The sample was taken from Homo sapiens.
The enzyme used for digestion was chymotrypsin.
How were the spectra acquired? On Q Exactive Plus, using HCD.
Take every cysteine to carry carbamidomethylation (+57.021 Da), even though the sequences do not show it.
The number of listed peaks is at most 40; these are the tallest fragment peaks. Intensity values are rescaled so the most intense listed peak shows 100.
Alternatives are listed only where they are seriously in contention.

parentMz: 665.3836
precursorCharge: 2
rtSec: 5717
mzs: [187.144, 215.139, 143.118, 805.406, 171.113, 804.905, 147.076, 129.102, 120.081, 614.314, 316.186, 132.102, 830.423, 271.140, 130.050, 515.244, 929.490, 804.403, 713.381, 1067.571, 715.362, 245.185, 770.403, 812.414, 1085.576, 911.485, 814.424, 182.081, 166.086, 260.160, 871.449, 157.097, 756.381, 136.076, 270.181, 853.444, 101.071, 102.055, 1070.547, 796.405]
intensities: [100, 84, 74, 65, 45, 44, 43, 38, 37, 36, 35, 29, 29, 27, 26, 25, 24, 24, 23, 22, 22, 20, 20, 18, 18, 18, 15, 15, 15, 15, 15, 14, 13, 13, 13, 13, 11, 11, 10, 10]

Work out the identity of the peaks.
132.102: y1 +L, 245.185: y2 +I, 215.139: b2 +TI, 316.186: b3 +T, 830.423: b8, 929.490: b9 +V, 1085.576: b11 +VG, 812.414: b8-H2O, 911.485: b9-H2O, 1067.571: b11-H2O, 187.144: a2, 270.181: VGI internal, 515.244: PSTTQ internal, 614.314: PSTTQV internal, 101.071: Imm-Q

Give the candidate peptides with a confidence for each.
TITPSTTQVVGIL (near certain, 99%)

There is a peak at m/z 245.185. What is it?
What appears at m/z 245.185 is y2, namely the last 2 residues (IL), charge 1+.

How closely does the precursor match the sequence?
The theoretical value, m/z 665.3848, yields a relative error of -1.9 ppm.

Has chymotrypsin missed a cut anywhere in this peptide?
The peptide contains none.